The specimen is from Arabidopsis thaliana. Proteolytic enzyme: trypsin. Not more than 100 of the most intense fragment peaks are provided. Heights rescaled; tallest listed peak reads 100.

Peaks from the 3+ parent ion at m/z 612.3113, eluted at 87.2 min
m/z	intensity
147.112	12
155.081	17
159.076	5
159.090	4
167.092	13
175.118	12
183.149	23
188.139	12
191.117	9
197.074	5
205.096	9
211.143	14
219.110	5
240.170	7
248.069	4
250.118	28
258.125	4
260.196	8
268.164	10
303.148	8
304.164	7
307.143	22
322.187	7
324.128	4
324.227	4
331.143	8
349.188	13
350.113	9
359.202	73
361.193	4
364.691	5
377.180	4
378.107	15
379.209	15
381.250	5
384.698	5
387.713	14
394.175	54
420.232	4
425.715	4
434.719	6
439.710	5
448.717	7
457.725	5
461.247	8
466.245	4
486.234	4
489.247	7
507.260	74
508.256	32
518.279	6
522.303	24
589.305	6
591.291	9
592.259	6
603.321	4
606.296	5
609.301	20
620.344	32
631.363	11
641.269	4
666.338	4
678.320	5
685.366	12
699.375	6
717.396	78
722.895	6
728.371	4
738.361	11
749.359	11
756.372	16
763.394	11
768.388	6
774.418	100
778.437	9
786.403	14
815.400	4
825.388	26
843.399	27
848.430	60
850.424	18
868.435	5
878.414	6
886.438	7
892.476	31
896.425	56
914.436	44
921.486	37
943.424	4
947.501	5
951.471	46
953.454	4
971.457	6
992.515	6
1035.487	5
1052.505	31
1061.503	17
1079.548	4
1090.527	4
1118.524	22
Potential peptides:
#1 ALH[Carbamidomethyl]ETFSAFGPILSC[Carbamidomethyl]K | 60%
#2 [Carbamidomethyl]-ALHETFSAFGPILSC[Carbamidomethyl]K | 10%
Localization is not certain.
Measured neutral mass: 1833.912 Da
Fragment annotation, assuming the first:
y1 147.112
int GP 155.081
int SA 159.076
int PI-CO 183.149
int FG 205.096
int PI 211.143
int SC[Carbamidomethyl] 248.069
int GPI 268.164
y2 307.143
int H[Carbamidomethyl]E 324.128
int PIL 324.227
y6^2 359.202
b3 379.209
int GPIL 381.250
y7^2 387.713
y3 394.175
b8-H2O^2 448.717
b8^2 457.725
y8^2 461.247
y4-H2O 489.247
y4 507.260
b4 508.256
b5-H2O 591.291
y5-NH3 603.321
b5 609.301
y5 620.344
y6 717.396
a6 728.371
b6-H2O 738.361
b6 756.372
y7 774.418
a7 815.400
b7-H2O 825.388
b7 843.399
a8 886.438
b8-H2O 896.425
b8 914.436
y8 921.486
y9 992.515
b9 1061.503
y10 1079.548
a10 1090.527
b10 1118.524